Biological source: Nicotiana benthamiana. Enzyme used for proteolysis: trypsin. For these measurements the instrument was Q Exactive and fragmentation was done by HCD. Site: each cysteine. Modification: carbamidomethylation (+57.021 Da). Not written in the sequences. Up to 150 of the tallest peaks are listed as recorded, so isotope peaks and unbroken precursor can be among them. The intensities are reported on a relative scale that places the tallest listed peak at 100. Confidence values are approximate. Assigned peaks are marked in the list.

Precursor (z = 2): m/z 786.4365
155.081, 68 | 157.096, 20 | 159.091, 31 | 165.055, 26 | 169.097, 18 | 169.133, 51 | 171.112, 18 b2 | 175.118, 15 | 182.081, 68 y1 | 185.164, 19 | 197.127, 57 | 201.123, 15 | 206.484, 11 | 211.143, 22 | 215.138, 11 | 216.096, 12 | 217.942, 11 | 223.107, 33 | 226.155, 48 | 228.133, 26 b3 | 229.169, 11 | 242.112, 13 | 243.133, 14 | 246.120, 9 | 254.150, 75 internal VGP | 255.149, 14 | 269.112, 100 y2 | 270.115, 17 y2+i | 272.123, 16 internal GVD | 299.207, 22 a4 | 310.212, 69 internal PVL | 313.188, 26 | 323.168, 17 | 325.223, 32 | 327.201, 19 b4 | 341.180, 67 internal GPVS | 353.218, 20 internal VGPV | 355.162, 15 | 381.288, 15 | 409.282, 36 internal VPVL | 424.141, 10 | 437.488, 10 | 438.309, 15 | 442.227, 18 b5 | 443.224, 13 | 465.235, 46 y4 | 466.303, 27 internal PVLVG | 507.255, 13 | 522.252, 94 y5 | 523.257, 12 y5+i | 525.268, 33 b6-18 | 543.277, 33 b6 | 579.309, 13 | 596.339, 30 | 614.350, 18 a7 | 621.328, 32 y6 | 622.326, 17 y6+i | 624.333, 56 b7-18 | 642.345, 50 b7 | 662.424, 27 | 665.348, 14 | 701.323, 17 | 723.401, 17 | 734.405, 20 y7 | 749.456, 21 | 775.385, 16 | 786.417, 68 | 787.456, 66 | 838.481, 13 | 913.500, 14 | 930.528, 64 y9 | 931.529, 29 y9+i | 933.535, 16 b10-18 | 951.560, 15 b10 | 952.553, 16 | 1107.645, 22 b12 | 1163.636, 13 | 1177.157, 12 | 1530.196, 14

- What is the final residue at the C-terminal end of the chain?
  Residue: tyrosine (Y).

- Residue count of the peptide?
  It contains 16 residues.

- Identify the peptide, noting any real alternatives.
    GLGVDTVPVLVGPVSY (high, 99%)

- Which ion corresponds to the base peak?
  The ion y2 accounts for m/z 269.112: the last 2 residues (SY), charge 1+.